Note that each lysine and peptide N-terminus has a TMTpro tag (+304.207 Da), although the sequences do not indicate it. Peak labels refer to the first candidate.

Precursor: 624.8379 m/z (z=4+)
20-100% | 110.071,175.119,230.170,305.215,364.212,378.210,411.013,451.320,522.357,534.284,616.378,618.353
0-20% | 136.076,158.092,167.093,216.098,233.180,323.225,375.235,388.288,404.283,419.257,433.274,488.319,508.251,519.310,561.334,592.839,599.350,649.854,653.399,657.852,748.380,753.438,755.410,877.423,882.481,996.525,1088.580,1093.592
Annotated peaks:
m/z 451.320: y1+ +K
m/z 522.357: y2+ +A
m/z 653.399: y3+ +M
m/z 419.257: b2+ +GG
m/z 534.284: b3+ +D
m/z 657.852: b7++
m/z 305.215: intact tag
Possible identities:
1. GGDM[Oxidation]SKNVSQSQMAK 0.70
2. GGDMSKNVSQSQM[Oxidation]AK 0.20
Same sequence; the site is what is uncertain.
Protein match: Signal recognition particle subunit SRP54 (SRP54, P61011) | Location: 443-457 | Organism: Homo sapiens | Neutral mass: 2495.322 Da

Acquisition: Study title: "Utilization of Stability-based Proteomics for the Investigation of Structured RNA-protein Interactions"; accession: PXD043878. Source organism: Homo sapiens. Sample details: strain: LNCaP; material: nuclear lysate. enzyme=trypsin. Instrument used: Orbitrap Exploris 480. Fragmentation used: HCD.